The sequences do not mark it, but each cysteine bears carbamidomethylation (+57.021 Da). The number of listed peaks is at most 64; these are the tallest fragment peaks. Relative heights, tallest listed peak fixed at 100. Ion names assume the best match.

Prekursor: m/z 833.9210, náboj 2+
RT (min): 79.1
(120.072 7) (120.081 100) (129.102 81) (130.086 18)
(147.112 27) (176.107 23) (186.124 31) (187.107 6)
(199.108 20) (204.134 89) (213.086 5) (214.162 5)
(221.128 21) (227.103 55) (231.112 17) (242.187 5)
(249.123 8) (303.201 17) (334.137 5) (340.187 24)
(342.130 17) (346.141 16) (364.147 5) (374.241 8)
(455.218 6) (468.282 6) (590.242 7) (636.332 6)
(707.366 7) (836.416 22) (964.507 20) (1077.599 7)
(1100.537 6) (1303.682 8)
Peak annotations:
147.112,y1
204.134,y2
303.201,y3
374.241,y4
636.332,y6
707.366,y7
836.416,y8
964.507,y9
1077.599,y10
1303.682,y12
249.123,b2
364.147,b3
590.242,b5
129.102,y1-H2O
130.086,y1-NH3
186.124,y2-H2O
187.107,y2-NH3
231.112,b2-H2O
346.141,b3-H2O
221.128,a2
199.108,PE-CO internal
213.086,DP internal
227.103,PE internal
242.187,IK internal
334.137,AFD internal
340.187,PEI internal
342.130,DPE internal
468.282,PEIK internal
120.081,imm(F)
Likeliest peptide: FTDPEIKEAFDAVGK
Confidence: firm, 99%
Mods: none | Molecular formula: C76H115N17O25 | Matched intensity: 93% | Cleavages seen: 11 of 14 | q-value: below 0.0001 | Residues the ladder does not order: F1-T2, P4-E5, F10-D11

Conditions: Sample: Microbacterium sp. LEw-1055. The sample: strain: Viu22. Digestion of the proteins employed trypsin. Note that the instrument was Q Exactive HF.